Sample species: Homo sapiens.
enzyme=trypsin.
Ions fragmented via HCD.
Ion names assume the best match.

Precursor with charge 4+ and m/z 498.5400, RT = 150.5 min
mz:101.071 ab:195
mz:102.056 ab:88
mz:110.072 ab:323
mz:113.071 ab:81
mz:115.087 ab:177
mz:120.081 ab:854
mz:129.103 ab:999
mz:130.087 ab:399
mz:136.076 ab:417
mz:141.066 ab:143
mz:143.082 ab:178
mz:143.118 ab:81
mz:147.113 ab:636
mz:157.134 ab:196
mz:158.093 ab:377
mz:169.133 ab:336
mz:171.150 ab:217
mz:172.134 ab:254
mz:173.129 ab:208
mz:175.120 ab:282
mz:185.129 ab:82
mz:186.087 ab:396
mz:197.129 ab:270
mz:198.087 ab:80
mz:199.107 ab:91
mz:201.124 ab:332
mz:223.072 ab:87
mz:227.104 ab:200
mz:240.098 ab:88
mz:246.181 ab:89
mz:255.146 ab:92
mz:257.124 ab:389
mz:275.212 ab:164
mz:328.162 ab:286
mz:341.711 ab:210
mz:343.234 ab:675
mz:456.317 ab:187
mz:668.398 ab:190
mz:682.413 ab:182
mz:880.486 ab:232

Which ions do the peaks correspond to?
147.113: y1
246.181: y2
343.234: y3
456.317: y4
682.413: y6
341.711: y6++
668.398: y12++
186.087: b2
257.124: b3
328.162: b4
129.103: y1-H2O
130.087: y1-NH3
240.098: b3-NH3
158.093: a2
101.071: Q immonium
102.056: E immonium

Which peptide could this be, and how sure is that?
NAAALSQALRLEAPELPVK
ID confidence: 0.99
Alternative assignments: n/a

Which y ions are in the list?
y1, y2, y3, y4, y6 and y12.